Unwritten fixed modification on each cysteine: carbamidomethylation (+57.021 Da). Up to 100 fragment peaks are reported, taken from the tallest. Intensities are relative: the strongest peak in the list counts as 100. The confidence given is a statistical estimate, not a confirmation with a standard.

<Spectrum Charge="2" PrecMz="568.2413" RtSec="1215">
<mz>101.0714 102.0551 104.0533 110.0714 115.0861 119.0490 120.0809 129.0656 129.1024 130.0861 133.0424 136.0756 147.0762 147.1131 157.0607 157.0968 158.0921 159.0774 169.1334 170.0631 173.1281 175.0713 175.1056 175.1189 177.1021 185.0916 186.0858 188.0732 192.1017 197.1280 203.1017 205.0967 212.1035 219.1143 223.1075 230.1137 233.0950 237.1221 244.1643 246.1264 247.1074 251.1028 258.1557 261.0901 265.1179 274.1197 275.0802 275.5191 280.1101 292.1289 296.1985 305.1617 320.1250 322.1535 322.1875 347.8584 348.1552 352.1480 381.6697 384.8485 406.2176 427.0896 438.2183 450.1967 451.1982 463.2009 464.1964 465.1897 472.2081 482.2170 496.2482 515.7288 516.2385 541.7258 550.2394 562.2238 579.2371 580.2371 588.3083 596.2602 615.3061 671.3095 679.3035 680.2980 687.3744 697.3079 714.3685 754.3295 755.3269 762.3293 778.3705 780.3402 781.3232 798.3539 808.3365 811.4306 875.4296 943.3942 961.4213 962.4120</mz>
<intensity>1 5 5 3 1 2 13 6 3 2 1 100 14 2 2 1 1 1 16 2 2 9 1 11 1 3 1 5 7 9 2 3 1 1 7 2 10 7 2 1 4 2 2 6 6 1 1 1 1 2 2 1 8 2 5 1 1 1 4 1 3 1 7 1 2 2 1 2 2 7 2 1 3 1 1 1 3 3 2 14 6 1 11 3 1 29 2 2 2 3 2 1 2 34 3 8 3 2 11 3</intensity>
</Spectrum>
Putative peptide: SSYTTNCFR
Reliability: 90%
Other contenders: none close
Modifications: only the fixed ones | Formula: C47H70N14O17S | Theoretical neutral mass: 1134.4764 Da | Mass error: -7.4 ppm | Intensity explained: 62% | Backbone bonds with an ion: 7 of 8 | Precursor neutral mass: 1134.468 Da | Order not shown by the fragments: none
Ion assignments:
imm(F)	120.0809
imm(C(cam))	133.0424
imm(Y)	136.0756
a(2)	147.0762
b(2)-18	157.0607
y(1)-17	158.0921
b(2)	175.0713
int. TT-28	175.1056
y(1)	175.1189
int. TT-18	185.0916
int. TT	203.1017
int. SY-28	223.1075
int. YT-28	237.1221
int. YT-18	247.1074
int. SY	251.1028
int. YT	265.1179
int. NC	275.0802
y(2)-17	305.1617
b(3)-18	320.1250
y(2)	322.1875
int. SYT	352.1480
y(3)-17	465.1897
y(7)-18^2+	472.2081
y(3)	482.2170
y(8)-18^2+	515.7288
y(4)-17	579.2371
y(4)	596.2602
y(5)-18	679.3035
y(5)	697.3079
y(6)-18	780.3402
y(6)-17	781.3232
y(6)	798.3539
y(7)	961.4213

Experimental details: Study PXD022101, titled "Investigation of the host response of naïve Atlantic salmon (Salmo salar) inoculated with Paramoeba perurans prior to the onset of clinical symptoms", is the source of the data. Material from Salmo salar was analysed. Sample details: material: blood serum. Proteolytic enzyme: trypsin. Fragmentation was carried out by HCD, with Q Exactive as the instrument.